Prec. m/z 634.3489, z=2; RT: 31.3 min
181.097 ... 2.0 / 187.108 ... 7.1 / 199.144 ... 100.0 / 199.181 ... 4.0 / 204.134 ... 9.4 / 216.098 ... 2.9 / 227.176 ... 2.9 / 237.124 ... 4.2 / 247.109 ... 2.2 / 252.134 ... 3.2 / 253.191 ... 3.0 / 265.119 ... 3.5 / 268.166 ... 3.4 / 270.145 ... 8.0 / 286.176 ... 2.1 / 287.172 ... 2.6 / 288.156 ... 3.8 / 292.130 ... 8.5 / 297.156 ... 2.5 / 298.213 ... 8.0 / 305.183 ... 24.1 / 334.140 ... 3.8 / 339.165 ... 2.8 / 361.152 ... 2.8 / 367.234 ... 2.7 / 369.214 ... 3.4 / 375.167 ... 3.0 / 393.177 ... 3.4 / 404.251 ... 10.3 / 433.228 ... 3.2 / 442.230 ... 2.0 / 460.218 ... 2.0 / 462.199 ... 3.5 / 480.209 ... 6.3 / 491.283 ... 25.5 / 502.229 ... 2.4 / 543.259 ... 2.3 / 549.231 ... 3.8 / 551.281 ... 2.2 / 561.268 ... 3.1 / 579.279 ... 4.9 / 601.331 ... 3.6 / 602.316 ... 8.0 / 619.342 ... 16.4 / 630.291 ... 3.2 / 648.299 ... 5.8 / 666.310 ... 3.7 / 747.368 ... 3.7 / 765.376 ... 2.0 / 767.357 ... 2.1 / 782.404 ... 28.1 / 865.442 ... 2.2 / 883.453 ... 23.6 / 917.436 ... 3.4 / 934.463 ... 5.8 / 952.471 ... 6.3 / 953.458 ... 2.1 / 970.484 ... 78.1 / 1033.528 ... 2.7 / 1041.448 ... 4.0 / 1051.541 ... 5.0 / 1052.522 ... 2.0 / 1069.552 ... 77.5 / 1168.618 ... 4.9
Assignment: VVVSTYQSVTGK, 0.99
Mods: none
Theoretical neutral mass: 1266.6820 Da
Explained intensity: 84%
Bonds covered: 10 of 11
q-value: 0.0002
Source protein: Aspartate-semialdehyde dehydrogenase (asd, Q8KB62)
Position in protein: 157-168
Taxon: Chlorobaculum tepidum
Stretches of unproven order: G11-K12
What each peak is: 199.144: b(2), 970.484: y(9), 1069.552: y(10), 782.404: y(7), 491.283: y(5), 305.183: y(3), 883.453: y(8), 619.342: y(6), 404.251: y(4), 204.134: y(2), 292.130: internal YQ, 602.316: y(6)-NH3, 298.213: b(3), 187.108: y(2)-NH3, 952.471: y(9)-H2O, 480.209: internal STYQ, 1051.541: y(10)-H2O, 1168.618: y(11), 237.124: internal TY-CO, 288.156: y(3)-NH3, 601.331: y(6)-H2O, 265.119: internal TY, 393.177: internal TYQ, 268.166: internal VVS-H2O, 433.228: y(8)-H2O++, 375.167: internal TYQ-H2O, 216.098: internal QS, 367.234: b(4)-H2O, 287.172: y(3)-H2O, 247.109: internal TY-H2O, 865.442: y(8)-H2O, 953.458: y(9)-NH3, 286.176: internal VVS, 765.376: y(7)-NH3, 1052.522: y(10)-NH3, 442.230: y(8)++

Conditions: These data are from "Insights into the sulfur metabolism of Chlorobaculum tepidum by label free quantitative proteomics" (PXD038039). The sample comes from Chlorobaculum tepidum TLS. The sample: material: extracellular sulfur globules; time: 40 hours post incubation. The enzyme used for digestion was trypsin. Fragmentation type: HCD.